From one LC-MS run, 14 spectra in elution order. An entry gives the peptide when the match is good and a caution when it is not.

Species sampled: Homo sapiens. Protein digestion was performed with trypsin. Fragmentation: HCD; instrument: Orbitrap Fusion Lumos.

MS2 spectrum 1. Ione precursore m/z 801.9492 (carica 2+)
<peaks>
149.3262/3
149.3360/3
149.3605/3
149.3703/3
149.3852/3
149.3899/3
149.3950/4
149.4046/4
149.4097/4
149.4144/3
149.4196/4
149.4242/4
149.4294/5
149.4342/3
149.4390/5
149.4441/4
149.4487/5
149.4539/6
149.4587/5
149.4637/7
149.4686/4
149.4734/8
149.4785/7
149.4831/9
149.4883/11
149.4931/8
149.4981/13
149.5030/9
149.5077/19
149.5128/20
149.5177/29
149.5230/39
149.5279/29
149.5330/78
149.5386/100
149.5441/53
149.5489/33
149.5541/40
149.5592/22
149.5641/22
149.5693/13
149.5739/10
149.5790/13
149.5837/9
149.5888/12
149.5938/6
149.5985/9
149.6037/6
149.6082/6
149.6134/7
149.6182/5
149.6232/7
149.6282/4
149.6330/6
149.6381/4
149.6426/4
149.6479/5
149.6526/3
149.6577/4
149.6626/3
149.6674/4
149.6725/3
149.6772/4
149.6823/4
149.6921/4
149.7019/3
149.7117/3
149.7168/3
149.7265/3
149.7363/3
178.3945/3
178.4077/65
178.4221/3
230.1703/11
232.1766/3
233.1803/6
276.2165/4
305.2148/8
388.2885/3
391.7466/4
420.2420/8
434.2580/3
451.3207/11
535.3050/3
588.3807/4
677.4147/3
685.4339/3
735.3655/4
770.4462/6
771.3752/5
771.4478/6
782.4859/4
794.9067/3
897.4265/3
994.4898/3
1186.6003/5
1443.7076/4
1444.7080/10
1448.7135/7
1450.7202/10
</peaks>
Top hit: unknown
Measured neutral mass: 1601.884 Da

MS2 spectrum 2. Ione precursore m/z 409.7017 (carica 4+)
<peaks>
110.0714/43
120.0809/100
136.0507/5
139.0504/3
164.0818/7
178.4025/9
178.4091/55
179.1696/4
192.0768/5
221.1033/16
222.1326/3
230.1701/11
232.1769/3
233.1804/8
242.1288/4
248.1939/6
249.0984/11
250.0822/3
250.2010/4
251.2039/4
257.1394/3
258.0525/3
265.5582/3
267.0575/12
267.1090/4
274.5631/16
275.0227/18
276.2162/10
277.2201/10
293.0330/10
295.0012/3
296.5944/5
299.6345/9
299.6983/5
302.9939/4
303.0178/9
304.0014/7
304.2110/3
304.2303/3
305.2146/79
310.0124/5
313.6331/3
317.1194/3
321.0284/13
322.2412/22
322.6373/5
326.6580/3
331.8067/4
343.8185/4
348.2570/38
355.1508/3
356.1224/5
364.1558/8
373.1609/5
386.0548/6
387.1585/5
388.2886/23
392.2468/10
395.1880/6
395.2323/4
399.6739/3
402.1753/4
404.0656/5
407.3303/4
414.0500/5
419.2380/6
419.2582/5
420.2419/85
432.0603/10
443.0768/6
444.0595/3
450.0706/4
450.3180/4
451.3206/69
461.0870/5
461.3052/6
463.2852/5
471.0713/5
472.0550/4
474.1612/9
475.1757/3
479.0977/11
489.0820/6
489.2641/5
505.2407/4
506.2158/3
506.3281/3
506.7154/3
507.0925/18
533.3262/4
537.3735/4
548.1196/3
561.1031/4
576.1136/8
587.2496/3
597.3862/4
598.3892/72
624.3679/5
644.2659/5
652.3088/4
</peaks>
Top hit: unknown
Measured neutral mass: 1634.778 Da

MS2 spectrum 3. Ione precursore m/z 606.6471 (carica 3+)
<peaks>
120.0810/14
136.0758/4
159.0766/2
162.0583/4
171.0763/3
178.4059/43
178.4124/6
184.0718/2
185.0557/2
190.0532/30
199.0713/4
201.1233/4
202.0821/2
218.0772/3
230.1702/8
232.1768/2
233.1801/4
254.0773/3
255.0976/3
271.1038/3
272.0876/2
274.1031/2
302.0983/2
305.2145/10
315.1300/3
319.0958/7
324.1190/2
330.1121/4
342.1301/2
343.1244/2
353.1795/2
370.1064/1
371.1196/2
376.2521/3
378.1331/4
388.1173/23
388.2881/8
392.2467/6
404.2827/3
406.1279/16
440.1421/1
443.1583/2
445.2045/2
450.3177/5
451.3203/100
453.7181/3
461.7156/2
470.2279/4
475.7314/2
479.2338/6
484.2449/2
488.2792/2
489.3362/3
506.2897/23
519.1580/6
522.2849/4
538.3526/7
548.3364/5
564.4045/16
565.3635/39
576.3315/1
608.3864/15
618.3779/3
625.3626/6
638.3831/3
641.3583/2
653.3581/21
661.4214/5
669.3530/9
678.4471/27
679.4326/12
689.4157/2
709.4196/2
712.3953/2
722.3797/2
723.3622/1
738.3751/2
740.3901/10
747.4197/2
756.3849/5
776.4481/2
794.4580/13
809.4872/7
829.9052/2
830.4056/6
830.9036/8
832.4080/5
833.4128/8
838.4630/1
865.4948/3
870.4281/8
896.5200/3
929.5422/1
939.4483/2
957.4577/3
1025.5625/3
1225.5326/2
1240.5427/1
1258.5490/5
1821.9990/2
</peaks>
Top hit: no peptide assigned
Measured neutral mass: 1816.919 Da

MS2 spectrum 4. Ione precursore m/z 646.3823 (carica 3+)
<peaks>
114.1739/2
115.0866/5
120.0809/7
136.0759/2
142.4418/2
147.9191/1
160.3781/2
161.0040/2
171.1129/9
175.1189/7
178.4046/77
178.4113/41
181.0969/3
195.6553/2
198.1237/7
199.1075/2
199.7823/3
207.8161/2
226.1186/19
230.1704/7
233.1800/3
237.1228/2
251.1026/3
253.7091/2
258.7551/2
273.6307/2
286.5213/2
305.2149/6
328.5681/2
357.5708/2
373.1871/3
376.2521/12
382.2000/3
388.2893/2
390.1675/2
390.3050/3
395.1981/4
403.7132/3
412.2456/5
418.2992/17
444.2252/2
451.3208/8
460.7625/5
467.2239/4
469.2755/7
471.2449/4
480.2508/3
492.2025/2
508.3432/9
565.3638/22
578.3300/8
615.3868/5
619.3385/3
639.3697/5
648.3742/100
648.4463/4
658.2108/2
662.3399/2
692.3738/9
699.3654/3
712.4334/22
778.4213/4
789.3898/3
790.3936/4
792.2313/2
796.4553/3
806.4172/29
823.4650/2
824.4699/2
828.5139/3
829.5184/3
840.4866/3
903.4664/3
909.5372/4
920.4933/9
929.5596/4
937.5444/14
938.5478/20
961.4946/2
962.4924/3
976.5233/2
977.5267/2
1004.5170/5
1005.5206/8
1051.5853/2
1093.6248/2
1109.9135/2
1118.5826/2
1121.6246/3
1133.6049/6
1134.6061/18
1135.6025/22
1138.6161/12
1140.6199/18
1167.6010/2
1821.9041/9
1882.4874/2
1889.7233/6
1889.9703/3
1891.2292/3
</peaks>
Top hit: unidentified
Measured neutral mass: 1936.125 Da

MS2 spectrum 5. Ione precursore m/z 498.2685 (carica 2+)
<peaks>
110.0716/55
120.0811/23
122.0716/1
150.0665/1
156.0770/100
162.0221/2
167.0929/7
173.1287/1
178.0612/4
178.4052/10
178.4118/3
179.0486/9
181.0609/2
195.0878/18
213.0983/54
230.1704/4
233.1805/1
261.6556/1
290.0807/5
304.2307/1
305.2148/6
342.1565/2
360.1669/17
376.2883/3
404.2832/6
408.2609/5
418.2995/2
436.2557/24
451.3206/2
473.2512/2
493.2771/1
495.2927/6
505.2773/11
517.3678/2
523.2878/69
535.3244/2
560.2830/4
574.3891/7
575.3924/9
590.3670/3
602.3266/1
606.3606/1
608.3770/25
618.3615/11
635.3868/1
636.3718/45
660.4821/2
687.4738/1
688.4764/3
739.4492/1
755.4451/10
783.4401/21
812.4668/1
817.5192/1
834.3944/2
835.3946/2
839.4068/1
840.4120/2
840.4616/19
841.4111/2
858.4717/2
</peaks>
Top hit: no reliable match
Measured neutral mass: 994.522 Da

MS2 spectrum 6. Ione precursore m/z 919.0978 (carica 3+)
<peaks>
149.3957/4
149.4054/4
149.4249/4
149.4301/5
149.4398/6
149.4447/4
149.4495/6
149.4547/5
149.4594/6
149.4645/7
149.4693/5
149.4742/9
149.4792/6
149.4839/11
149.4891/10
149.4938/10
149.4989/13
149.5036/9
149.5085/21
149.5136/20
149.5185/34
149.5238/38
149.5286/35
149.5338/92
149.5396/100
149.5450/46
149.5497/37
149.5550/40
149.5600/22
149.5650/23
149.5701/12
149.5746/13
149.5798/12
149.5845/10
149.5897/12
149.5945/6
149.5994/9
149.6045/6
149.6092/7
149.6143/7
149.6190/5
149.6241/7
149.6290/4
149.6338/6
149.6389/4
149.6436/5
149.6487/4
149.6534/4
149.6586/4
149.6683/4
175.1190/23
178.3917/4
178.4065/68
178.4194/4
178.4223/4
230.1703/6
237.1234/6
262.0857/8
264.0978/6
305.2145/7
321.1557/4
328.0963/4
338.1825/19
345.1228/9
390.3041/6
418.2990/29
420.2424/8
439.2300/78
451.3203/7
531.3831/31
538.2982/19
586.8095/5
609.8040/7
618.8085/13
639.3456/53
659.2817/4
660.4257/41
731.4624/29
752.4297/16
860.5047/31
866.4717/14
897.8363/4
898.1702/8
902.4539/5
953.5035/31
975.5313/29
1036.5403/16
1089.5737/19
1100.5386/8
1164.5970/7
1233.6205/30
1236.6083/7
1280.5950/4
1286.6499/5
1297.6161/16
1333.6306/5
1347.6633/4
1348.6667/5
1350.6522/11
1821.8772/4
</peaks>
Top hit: no reliable match
Measured neutral mass: 2754.272 Da

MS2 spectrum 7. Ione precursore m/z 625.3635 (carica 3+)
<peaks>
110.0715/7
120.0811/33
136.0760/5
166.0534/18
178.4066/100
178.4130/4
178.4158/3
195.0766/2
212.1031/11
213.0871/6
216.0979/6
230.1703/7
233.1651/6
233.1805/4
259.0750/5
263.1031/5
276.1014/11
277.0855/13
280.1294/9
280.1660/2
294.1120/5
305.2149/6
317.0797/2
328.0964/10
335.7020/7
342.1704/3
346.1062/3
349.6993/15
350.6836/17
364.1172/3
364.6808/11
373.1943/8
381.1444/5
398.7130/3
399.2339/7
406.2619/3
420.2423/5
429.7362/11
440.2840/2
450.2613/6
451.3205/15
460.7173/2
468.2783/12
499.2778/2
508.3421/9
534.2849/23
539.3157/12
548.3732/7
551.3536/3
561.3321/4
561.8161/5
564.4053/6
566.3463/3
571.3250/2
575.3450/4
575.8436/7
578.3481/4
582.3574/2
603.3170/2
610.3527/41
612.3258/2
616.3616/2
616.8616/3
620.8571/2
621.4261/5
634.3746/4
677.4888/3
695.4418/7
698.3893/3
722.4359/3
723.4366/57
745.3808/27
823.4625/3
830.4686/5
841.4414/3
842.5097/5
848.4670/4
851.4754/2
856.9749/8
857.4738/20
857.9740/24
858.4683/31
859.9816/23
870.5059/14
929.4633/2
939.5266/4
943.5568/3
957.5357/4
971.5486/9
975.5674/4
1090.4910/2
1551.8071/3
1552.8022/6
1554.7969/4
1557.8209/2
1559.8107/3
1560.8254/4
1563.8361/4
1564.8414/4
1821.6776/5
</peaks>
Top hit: none found
Measured neutral mass: 1873.069 Da

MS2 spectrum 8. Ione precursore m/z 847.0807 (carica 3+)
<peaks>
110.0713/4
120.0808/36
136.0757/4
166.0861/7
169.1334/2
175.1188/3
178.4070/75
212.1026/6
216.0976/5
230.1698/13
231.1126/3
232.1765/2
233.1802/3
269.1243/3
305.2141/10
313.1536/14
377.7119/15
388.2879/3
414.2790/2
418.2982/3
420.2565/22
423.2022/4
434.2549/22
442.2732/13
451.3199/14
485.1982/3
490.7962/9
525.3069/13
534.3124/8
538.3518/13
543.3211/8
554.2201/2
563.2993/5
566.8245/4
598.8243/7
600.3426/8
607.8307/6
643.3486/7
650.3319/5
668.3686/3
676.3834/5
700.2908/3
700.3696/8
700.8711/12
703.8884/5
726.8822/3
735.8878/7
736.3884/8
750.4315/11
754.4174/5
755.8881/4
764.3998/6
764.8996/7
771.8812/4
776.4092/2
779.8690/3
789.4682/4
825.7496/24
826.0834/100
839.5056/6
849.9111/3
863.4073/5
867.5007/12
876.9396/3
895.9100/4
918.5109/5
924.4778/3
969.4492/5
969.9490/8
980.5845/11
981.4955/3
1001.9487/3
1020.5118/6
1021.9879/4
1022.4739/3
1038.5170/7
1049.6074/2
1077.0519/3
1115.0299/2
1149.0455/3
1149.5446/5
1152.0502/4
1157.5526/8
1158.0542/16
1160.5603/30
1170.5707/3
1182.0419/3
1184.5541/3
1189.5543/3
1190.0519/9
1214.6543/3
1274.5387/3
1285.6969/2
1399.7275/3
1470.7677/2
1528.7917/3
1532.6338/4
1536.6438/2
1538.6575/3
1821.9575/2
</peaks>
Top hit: none found
Measured neutral mass: 2538.220 Da

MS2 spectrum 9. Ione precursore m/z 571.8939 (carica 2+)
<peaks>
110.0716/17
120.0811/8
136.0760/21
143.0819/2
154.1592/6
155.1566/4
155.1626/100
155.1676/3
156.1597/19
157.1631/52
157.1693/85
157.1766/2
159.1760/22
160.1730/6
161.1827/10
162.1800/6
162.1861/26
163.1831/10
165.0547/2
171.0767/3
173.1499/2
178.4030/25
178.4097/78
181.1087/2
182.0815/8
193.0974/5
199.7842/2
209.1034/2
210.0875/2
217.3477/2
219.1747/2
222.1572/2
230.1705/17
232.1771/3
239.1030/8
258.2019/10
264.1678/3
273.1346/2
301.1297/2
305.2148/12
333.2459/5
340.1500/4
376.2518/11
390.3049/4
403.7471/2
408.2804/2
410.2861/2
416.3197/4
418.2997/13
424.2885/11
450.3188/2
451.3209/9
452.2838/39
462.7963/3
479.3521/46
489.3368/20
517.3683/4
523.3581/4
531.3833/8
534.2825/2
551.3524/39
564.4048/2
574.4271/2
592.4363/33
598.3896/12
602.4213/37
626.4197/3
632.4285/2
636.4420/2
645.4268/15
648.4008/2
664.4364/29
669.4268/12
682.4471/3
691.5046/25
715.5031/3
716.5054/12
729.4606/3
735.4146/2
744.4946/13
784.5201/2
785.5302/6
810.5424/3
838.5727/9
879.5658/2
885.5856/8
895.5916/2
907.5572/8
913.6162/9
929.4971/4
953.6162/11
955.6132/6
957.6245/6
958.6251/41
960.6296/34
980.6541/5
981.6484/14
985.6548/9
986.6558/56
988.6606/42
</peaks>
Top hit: unidentified
Measured neutral mass: 1141.773 Da

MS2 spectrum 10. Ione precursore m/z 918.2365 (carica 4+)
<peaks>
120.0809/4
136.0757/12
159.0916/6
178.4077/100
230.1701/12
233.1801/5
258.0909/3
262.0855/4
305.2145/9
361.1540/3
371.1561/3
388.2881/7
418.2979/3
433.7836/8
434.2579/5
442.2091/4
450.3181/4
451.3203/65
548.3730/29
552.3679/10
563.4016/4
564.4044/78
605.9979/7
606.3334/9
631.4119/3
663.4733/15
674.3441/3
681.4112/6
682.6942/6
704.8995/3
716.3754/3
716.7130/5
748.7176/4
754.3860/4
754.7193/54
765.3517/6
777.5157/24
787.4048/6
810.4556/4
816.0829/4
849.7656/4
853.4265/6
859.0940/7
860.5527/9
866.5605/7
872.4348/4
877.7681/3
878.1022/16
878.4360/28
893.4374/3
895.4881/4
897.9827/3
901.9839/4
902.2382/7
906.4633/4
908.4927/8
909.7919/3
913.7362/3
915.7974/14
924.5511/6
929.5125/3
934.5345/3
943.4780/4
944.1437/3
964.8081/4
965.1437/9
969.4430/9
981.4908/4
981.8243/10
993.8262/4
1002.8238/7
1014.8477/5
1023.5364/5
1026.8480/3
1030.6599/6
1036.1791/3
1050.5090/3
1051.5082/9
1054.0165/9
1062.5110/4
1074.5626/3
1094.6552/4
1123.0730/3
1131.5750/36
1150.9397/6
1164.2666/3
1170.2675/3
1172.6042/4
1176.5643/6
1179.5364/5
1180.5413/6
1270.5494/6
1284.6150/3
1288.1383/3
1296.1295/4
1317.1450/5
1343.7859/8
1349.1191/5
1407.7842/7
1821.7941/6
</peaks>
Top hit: no reliable match
Measured neutral mass: 3668.917 Da

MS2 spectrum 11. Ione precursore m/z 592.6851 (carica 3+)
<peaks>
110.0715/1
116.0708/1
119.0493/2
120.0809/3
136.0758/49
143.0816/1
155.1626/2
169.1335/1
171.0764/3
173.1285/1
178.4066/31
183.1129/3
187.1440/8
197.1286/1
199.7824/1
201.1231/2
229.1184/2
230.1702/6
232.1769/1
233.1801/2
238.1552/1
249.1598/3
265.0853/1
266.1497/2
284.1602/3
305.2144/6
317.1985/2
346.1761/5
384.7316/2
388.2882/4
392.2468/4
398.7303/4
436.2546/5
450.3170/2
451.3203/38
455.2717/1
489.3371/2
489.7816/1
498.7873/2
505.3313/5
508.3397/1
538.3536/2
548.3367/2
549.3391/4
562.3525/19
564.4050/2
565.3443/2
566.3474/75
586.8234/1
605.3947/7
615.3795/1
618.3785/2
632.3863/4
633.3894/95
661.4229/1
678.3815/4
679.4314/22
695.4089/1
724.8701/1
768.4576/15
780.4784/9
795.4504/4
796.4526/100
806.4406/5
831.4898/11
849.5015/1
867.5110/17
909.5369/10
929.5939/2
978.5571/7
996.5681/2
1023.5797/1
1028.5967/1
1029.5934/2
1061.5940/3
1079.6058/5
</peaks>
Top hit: (+304.21)-TVRTFSESLK(+304.21)
Conf.: tentative
Other candidates: nothing close
Measured neutral mass: 1775.033 Da
Peak labels: 451.3203: y1; 867.5110: y5; 909.5369: b5; 780.4784: y4; 978.5571: b6-H2O; 305.2144: tag ion; 505.3313: b2; 120.0809: imm(F); 564.4050: y2; 996.5681: b6; 498.7873: b6^2; 455.2717: b5^2; 489.7816: b6-H2O^2; 849.5015: y5-H2O; 661.4229: b3

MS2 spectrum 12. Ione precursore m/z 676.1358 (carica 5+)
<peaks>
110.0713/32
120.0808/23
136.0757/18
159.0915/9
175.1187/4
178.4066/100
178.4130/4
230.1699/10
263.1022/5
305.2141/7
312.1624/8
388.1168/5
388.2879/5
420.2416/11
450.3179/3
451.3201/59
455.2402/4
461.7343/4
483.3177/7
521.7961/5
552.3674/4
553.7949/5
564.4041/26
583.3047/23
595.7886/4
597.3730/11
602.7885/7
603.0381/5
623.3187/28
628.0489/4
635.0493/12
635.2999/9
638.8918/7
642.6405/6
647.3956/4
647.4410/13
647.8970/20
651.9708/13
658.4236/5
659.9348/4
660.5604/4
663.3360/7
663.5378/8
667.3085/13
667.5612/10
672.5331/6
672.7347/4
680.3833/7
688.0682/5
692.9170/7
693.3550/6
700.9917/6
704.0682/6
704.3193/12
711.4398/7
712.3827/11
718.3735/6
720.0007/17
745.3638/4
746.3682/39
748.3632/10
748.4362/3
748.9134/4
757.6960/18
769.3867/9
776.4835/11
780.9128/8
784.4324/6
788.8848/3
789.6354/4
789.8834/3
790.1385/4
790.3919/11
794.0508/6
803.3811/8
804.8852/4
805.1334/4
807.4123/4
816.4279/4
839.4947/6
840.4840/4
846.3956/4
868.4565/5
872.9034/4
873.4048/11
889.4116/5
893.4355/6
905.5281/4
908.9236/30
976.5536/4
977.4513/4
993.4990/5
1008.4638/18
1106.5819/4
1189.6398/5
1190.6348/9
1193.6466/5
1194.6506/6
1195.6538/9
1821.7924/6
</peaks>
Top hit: none found
Measured neutral mass: 3375.643 Da

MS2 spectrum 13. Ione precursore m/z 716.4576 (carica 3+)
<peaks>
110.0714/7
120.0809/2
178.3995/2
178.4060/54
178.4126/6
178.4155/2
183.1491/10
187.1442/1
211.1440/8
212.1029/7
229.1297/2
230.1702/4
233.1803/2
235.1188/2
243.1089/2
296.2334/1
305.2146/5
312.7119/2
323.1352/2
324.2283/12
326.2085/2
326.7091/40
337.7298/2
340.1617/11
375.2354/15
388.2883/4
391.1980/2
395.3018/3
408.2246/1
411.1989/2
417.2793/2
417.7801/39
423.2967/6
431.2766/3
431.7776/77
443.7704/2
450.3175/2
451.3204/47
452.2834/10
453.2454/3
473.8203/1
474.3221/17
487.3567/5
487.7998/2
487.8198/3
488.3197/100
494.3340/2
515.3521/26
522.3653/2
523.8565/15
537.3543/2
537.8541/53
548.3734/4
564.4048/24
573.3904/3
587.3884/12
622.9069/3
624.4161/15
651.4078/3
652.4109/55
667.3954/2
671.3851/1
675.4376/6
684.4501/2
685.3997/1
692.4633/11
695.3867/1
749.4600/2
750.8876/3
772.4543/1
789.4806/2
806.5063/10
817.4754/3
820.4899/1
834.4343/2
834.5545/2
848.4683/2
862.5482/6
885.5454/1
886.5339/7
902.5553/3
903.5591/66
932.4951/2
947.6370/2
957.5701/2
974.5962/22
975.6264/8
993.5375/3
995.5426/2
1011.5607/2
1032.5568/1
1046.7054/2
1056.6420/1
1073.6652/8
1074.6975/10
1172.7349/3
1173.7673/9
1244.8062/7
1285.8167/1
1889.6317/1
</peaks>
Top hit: none found
Measured neutral mass: 2146.351 Da

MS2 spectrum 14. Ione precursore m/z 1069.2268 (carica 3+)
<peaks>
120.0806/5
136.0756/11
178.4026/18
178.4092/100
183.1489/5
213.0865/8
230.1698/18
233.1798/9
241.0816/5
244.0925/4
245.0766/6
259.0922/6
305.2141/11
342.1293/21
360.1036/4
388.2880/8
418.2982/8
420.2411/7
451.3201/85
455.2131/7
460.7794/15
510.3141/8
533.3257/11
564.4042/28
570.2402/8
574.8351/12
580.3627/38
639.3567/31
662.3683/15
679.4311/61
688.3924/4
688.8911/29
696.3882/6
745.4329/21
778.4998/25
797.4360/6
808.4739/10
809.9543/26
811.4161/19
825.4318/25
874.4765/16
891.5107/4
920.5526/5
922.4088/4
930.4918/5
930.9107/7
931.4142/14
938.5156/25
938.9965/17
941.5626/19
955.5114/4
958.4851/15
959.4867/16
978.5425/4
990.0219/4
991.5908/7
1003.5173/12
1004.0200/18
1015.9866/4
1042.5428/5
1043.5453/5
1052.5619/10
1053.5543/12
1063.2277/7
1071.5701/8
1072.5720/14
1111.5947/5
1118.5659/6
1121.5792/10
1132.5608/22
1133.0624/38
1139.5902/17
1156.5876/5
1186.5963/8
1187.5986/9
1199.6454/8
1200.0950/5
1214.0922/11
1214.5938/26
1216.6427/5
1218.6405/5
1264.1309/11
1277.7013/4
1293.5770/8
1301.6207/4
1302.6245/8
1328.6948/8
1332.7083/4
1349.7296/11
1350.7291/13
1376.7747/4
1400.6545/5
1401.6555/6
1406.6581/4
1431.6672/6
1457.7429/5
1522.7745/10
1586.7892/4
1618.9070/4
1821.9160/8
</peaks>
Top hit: not identified
Measured neutral mass: 3204.659 Da